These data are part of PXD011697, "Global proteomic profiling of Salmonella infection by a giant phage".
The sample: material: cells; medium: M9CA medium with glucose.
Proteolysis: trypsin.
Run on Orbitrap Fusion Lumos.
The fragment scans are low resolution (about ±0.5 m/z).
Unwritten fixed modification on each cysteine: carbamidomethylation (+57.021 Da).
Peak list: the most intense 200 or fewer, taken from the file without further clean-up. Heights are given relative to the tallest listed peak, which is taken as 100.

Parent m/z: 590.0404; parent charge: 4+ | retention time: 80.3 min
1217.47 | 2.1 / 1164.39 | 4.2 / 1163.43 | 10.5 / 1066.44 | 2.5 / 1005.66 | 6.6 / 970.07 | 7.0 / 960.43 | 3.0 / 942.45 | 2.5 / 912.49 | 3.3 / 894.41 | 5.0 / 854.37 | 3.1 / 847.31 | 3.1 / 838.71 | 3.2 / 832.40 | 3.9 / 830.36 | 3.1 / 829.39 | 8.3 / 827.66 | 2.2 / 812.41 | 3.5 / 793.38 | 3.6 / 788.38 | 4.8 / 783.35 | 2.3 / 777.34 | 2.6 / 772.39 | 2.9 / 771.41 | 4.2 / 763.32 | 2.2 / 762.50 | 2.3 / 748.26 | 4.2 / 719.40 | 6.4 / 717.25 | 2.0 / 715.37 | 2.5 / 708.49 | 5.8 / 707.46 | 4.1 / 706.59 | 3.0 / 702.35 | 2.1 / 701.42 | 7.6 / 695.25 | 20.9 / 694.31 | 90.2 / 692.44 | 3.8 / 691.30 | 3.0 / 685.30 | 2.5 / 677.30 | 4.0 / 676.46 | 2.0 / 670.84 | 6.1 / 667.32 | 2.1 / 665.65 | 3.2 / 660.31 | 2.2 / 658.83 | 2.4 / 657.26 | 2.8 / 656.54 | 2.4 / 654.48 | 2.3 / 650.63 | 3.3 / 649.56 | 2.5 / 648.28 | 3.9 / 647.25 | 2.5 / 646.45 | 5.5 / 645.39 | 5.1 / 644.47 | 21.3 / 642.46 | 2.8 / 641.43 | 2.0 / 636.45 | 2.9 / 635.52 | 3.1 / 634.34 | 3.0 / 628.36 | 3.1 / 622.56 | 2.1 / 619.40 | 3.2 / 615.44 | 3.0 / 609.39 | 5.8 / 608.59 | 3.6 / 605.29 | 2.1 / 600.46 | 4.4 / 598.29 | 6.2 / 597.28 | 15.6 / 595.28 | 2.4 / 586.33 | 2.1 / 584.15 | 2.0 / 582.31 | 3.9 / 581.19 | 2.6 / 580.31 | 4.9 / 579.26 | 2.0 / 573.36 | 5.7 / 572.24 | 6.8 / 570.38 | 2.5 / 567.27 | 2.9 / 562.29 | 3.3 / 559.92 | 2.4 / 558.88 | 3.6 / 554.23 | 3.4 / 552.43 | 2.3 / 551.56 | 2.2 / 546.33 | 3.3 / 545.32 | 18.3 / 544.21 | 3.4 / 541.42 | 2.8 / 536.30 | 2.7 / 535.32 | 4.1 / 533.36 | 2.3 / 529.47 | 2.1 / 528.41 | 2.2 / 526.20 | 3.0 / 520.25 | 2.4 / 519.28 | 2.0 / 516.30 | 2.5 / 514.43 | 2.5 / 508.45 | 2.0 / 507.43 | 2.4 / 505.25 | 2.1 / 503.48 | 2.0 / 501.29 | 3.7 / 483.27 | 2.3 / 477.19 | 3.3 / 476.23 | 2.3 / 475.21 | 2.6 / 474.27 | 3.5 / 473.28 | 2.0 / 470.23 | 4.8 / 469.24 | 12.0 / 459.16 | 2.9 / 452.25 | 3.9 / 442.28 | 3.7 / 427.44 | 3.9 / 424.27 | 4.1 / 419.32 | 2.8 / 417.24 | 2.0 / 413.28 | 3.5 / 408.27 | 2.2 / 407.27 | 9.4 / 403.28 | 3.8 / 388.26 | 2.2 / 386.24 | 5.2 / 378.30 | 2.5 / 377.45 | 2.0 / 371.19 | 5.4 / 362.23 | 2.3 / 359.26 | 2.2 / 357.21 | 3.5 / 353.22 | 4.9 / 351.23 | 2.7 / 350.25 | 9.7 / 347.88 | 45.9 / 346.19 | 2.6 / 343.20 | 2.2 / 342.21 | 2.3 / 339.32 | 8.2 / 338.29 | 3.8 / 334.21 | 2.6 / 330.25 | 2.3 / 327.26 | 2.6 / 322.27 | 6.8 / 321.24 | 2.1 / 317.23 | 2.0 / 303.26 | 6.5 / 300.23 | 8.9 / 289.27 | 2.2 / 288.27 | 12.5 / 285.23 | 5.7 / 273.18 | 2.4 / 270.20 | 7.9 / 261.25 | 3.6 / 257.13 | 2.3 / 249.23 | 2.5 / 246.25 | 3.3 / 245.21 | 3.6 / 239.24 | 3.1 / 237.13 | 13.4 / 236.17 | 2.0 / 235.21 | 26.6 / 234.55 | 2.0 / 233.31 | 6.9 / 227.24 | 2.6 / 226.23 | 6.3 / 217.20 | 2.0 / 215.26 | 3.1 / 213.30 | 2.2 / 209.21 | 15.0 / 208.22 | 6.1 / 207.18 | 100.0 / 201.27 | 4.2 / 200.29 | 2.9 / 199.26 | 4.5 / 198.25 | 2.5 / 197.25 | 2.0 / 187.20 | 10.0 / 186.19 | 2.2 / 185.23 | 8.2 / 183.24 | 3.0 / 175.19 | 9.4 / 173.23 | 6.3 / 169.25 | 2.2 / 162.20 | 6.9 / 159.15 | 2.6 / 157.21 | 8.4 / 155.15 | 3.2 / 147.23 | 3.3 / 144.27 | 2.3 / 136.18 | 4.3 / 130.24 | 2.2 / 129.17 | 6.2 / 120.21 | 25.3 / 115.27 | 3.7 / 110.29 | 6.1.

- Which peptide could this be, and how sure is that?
  SFIADFTHFKPGDTVPQMYR
ID confidence: firm
Competing matches: n/a

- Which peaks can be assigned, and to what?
  imm(F) (120.21), y(1)-H2O (157.21), y(1) (175.19), a(2) (207.18), b(2) or y(3)^2 (235.21), y(5)^2 (347.88), b(4) (419.32), y(3) (469.24), y(3) 13C (470.23), y(4) (597.28), y(4) 13C (598.29), y(5) (694.31), y(5) 13C (695.25), y(6) (793.38), y(7) (894.41), y(10) (1163.43), y(10) 13C (1164.39)

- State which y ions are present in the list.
  y1, y3, y4, y5, y6, y7 and y10.

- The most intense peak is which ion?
  The peak at m/z 207.18 comes from a(2), that is, the first 2 residues (SF), charge 1+, minus CO.

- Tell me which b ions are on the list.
  b4.

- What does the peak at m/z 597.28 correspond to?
  Ion y(4) is the peak at m/z 597.28: the last 4 residues (QMYR), charge 1+.